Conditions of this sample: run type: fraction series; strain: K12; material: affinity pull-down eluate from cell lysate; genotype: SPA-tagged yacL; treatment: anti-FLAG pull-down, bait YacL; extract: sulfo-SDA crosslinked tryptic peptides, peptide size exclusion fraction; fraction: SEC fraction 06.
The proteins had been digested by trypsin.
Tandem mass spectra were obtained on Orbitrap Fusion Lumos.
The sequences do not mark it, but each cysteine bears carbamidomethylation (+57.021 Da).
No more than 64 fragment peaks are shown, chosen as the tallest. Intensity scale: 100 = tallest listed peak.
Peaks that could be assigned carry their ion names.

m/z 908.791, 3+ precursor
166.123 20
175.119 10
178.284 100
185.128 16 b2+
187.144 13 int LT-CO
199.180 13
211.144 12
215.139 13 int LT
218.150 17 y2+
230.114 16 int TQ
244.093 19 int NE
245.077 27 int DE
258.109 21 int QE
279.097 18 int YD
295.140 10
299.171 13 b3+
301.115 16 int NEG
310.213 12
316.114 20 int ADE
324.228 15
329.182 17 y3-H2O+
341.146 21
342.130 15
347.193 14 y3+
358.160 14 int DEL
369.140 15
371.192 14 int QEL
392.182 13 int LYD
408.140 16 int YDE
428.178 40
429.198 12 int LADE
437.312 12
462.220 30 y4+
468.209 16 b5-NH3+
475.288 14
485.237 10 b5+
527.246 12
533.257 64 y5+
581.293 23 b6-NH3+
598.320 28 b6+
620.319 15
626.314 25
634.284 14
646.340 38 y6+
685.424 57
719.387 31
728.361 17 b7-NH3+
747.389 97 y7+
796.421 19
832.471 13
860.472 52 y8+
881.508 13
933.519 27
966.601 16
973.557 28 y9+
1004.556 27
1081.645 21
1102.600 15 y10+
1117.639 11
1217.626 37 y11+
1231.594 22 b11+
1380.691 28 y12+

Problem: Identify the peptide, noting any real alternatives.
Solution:
#1 LANEGIFTQQELYDELLTLADEAK (firm, 99%)

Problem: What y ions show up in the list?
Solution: y2, y3, y4, y5, y6, y7, y8, y9, y10, y11 and y12.

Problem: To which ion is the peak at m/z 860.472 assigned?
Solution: Identity of m/z 860.472: y8+ - the last 8 residues (LTLADEAK), charge 1+.

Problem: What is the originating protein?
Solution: Chromosome partition protein MukE (mukE, Q8XDG1), residues 100 to 123.

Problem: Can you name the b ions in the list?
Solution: b2, b3, b5, b6 and b11.